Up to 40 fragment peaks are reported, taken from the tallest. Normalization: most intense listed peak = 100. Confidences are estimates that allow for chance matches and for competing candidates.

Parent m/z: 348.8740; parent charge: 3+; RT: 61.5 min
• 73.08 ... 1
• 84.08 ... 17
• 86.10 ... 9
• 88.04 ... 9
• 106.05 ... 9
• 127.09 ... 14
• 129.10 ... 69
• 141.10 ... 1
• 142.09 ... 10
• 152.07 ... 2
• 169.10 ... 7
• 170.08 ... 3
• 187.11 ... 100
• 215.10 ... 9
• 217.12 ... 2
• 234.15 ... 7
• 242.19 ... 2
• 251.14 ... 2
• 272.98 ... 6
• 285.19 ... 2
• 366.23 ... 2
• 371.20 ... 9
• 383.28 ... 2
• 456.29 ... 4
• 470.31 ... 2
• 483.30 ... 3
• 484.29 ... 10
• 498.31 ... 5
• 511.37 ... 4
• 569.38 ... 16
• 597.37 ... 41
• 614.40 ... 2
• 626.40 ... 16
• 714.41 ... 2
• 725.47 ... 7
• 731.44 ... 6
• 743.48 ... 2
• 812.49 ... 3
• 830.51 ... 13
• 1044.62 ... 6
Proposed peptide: DVVDRILKS [98%]
Chemical formula: C45H81N13O15; Share of listed intensity explained: 51%; Bonds covered: 4 of 8; Protein's organism: Homo sapiens
Marked peaks: imm K-NH3 = 84.08; imm L/I = 86.10; a1 = 88.04; y1 = 106.05; a2 = 187.11; b2 = 215.10; y2-NH3 = 217.12; y2 = 234.15; internal-LK = 242.19; y6²⁺ = 366.23; internal-VDR = 371.20; internal-RIL = 383.28; y8-H2O²⁺ = 456.29; internal-VDRI = 484.29; internal-DRIL = 498.31; internal-RILK = 511.37; y6-NH3 = 714.41; y6 = 731.44; y7 = 830.51

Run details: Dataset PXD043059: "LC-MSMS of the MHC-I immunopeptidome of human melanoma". The sample was sourced from Homo sapiens. Experimental condition: extract: MHC class I immunoprecipitated peptides. Protease treatment was omitted before the peptides were measured. The data come from orbitrap.